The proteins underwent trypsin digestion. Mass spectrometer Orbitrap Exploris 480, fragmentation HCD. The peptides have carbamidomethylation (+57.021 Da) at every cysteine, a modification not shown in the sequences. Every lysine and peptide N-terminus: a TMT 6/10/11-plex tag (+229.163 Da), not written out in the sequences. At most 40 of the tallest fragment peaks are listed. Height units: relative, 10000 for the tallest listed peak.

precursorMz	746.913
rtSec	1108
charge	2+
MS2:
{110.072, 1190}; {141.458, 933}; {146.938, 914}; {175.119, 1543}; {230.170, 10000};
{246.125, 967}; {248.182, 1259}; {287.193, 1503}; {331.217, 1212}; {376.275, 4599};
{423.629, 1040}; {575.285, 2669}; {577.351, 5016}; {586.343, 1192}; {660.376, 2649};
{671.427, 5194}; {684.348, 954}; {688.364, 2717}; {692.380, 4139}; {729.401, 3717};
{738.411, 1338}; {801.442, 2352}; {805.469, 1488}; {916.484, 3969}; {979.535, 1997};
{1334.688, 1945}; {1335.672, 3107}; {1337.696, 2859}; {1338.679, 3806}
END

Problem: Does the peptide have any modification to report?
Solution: The answer is yes: deamidation on N6.

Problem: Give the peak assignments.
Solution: 230.17 -> whole tag, 577.35 -> y3, 376.28 -> y1, 692.38 -> y4, 916.48 -> b6, 688.36 -> b4, 575.29 -> b3, 660.38 -> a4, 801.44 -> b5, 287.19 -> b1, 805.47 -> y5, 738.41 -> parent-NH3^2+

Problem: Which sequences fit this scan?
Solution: GQCIIN(+0.98)SNK 0.99